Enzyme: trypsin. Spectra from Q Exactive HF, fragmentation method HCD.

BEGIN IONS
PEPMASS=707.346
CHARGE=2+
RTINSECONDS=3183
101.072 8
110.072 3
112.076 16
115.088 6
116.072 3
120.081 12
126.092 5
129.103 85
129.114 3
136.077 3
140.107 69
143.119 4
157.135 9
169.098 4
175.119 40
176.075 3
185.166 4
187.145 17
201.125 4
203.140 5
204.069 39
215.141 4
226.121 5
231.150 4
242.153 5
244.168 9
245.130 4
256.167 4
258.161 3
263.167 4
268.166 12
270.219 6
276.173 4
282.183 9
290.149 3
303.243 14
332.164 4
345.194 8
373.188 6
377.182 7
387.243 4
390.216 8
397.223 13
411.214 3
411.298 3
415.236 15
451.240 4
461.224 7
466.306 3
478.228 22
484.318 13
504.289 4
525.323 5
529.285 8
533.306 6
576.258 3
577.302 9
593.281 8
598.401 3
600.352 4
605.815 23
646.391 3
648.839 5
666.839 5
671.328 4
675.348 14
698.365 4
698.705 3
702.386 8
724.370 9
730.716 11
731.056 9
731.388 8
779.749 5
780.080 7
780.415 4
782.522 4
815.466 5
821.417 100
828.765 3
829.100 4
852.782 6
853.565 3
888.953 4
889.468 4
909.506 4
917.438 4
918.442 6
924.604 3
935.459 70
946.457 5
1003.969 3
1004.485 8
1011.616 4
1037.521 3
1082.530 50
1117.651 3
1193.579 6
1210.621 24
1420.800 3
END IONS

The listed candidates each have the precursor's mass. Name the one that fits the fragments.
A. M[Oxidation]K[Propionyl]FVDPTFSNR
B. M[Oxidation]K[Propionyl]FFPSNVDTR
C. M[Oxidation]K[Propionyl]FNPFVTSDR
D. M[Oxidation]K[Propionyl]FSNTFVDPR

C, which is M[Oxidation]K[Propionyl]FNPFVTSDR.

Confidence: 90%
Fragment ions:
Imm-F	120.081
Imm-R	129.114
y1	175.119
b2-CH4SO	268.166
y2	290.149
b2	332.164
y3	377.182
y7++	411.214
b3-CH4SO	415.236
a3	451.240
b3-H2O	461.224
y4	478.228
b4-NH3	576.258
y5	577.302
b4	593.281
parent-CH4SO++	675.348
y6	724.370
y7	821.417
y8-H2O	917.438
b7-H2O	918.442
y8	935.459
b8	1037.521
y9	1082.530